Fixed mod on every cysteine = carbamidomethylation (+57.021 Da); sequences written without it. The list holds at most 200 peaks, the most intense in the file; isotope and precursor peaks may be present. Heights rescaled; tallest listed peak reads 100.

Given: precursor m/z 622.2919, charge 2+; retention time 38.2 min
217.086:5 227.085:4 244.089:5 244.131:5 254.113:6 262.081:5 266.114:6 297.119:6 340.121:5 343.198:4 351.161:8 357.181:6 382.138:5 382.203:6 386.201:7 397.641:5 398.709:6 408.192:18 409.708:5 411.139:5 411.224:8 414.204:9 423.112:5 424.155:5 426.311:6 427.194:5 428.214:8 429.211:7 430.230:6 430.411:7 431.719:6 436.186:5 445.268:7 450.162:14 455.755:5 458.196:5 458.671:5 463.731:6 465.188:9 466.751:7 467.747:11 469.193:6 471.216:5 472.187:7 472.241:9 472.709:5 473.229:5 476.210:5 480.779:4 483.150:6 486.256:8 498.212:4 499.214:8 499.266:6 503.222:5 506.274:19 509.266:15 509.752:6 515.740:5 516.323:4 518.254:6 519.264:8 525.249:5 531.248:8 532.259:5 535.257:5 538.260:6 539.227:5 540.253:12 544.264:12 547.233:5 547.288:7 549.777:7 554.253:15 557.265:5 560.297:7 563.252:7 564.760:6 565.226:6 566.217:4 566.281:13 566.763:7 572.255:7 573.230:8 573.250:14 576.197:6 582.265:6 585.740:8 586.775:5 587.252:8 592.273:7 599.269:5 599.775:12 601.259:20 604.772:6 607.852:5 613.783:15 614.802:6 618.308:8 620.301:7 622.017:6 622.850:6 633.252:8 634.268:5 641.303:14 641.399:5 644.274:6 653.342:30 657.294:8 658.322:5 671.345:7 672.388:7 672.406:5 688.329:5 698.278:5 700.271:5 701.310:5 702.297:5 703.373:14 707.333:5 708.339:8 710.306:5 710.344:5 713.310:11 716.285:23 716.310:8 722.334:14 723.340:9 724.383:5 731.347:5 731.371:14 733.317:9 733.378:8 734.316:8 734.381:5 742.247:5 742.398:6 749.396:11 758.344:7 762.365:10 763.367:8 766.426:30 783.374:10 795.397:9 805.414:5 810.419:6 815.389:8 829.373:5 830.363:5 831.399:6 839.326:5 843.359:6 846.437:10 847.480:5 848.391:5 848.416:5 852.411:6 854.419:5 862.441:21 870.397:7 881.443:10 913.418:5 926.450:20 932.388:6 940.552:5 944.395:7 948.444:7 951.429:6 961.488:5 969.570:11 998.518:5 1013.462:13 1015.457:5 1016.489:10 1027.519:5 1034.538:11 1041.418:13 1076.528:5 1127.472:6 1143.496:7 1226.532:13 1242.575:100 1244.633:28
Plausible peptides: {"SETCLFMLSR": "90%"}
Molecular formula: C52H86N14O17S2
Matched intensity: 9%
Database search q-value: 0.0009
Protein match: Methyltransferase (CCNA_00558, A0A0H3C502)
Protein positions: 193-202
Measured neutral mass: 1242.569 Da
What each peak is: 506.27 = y_4 | 653.34 = y_5 | 766.43 = y_6 | 926.45 = y_7 | 463.73 = y_7++ | 749.40 = y_6-NH3 | 573.23 = b_5-H2O | 613.78 = precursor-NH3++

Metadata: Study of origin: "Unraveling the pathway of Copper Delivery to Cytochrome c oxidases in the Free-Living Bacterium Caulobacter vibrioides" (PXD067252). Source species: Caulobacter vibrioides NA1000. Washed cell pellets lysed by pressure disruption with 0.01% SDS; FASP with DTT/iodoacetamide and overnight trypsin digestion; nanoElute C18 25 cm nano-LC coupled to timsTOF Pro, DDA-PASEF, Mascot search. Sample details: strain: NA1000; material: whole cells. Digestion was done with trypsin. Run on timsTOF Pro.